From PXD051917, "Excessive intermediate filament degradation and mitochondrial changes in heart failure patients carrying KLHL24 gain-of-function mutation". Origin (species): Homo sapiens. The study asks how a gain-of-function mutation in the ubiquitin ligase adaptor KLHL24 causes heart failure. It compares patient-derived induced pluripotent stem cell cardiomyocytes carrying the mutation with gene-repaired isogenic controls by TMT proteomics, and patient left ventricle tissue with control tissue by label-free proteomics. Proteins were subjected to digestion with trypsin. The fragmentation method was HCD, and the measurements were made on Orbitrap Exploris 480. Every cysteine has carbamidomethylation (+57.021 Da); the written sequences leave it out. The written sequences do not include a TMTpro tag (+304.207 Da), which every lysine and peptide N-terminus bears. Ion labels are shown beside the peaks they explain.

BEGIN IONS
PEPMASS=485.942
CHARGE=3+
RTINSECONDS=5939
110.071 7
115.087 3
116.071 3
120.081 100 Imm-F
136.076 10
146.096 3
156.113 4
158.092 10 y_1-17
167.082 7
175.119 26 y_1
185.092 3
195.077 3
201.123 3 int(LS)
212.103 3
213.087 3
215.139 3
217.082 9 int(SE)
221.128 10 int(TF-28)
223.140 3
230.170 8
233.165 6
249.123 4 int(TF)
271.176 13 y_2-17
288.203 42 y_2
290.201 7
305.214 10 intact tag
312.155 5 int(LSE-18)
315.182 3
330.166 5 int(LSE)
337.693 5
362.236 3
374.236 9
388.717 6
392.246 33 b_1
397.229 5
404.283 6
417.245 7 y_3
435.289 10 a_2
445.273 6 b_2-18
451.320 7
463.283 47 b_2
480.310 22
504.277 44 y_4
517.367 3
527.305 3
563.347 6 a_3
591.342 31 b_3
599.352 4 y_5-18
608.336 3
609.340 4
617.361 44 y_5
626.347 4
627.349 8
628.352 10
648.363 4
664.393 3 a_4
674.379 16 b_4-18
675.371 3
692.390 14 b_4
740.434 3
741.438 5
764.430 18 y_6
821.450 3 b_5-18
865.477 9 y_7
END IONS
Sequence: SAQTFLSEIR
P(correct): 99%
Molecular formula: C58[13C]7H107N15[15N]2O20 | Calculated mass: 1454.8054 Da | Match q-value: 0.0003 | Precursor neutral mass: 1454.804 Da